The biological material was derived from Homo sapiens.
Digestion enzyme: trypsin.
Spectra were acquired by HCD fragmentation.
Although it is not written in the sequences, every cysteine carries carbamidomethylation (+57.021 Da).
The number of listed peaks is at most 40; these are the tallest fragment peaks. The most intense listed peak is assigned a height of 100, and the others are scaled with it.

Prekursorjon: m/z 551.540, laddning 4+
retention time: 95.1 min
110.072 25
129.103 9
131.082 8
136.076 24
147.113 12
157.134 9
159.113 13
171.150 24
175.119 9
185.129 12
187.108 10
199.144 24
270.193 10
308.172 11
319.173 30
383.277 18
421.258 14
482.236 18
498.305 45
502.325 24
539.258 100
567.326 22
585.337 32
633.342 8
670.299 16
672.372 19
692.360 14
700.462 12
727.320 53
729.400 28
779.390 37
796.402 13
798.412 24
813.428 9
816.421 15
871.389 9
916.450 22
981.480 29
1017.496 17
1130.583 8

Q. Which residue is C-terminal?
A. Lysine, i.e. K.

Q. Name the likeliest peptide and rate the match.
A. RLIDSSGSASVLTHSSSGNSLK
Posterior probability: 0.99
Alternative assignments: n/a

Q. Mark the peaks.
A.
- H immonium, 110.072
- y1-H2O, 129.103
- y1, 147.113
- int(SV-CO), 159.113
- int(SV), 187.108
- b2, 270.193
- b3, 383.277
- b4, 498.305
- b5-H2O, 567.326
- b5, 585.337
- b6, 672.372
- y7, 692.360
- y8, 779.390
- b8-H2O, 798.412
- b8, 816.421
- y9, 916.450
- y10, 1017.496
- y11, 1130.583